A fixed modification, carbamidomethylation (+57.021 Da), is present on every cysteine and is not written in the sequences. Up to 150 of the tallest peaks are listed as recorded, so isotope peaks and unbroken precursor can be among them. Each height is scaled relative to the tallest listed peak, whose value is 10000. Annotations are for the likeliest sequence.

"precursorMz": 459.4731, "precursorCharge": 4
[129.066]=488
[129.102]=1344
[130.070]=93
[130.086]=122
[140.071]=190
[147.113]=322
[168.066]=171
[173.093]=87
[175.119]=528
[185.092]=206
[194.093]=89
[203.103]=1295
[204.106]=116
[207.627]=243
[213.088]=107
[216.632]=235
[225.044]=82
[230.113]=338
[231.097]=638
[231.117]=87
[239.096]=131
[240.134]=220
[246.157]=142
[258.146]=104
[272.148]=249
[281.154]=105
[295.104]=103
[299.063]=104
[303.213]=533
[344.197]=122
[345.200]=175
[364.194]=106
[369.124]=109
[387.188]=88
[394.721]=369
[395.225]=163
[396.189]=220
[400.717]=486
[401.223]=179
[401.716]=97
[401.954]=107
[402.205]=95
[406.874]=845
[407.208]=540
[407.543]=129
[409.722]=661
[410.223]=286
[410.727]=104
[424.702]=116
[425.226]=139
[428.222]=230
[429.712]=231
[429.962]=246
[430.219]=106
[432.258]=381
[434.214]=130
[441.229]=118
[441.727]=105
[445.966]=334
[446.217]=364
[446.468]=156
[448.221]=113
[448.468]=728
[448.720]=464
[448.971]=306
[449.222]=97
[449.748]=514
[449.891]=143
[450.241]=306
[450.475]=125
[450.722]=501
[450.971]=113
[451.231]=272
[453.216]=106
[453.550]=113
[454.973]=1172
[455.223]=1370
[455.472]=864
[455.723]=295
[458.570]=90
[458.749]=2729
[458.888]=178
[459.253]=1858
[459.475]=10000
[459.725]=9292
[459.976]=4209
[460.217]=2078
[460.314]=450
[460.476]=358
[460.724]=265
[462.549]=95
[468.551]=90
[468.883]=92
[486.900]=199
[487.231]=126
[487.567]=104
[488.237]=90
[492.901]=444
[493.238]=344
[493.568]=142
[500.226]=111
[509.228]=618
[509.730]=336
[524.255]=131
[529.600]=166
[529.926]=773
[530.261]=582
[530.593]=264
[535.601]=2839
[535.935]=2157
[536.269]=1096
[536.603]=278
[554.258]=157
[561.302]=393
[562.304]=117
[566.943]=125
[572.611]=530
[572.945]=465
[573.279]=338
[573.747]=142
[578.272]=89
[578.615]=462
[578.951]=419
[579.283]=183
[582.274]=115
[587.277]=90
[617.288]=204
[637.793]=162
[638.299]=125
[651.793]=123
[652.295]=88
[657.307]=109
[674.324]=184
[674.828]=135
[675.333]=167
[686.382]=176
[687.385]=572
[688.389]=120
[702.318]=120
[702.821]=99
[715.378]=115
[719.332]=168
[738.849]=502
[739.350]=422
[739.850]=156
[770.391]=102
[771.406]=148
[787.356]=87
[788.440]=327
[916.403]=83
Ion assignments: y1+ = 175.119 | y2+ = 303.213 | y3+ = 432.258 | y3++ = 216.632 | y4+ = 561.302 | y4++ = 281.154 | y5++ = 345.200 | y6++ = 409.722 | y9+++ = 406.874 | y10++ = 674.324 | y10+++ = 449.891 | y11++ = 738.849 | y11+++ = 492.901 | y12+++ = 535.601 | y12++++ = 401.954 | y13+++ = 578.615 | y13++++ = 434.214 | b2+ = 231.097 | b5+ = 617.288 | b8++ = 509.228 | b9++ = 573.747 | b10++ = 637.793 | b11++ = 702.318 | b11+++ = 468.551 | b13+++ = 554.258 | y3-H2O++ = 207.627 | y4-H2O++ = 272.148 | y6-H2O++ = 400.717 | b2-H2O+ = 213.088 | b8-H2O++ = 500.226 | a2+ = 203.103 | parent-H2O++++ = 454.973 | parent-NH3++++ = 455.223 | parent++++ = 459.475 | int. EK-H2O = 240.134 | int. EK = 258.146 | int. EKE = 387.188 | a2+ 13C = 204.106 | y12++++ 13C = 402.205 | y9+++ 13C = 407.208 | y9+++ 13C2 = 407.543 | y6++ 13C = 410.223 | y6++ 13C2 = 410.727 | parent-NH3++++ 13C = 455.472 | parent-NH3++++ 13C2 = 455.723 | parent++++ 13C = 459.725 | parent++++ 13C2 = 459.976 | b11+++ 13C = 468.883 | y11+++ 13C = 493.238 | y11+++ 13C2 = 493.568 | b8++ 13C = 509.730 | y12+++ 13C = 535.935 | y12+++ 13C2 = 536.269 | y12+++ 13C3 = 536.603 | y4+ 13C = 562.304 | y13+++ 13C = 578.951 | y13+++ 13C2 = 579.283 | b10++ 13C = 638.299 | y10++ 13C = 674.828 | y10++ 13C2 = 675.333 | b11++ 13C = 702.821 | y11++ 13C = 739.350 | y11++ 13C2 = 739.850
Putative peptide: TEKEEERDEKEEKR
Reliability: strong, 90%
Mods: none | Share of listed intensity explained: 65%

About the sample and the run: The sample was prepared from Homo sapiens. Experimental condition: material: glioblastoma cell line cells. Frag. method: HCD.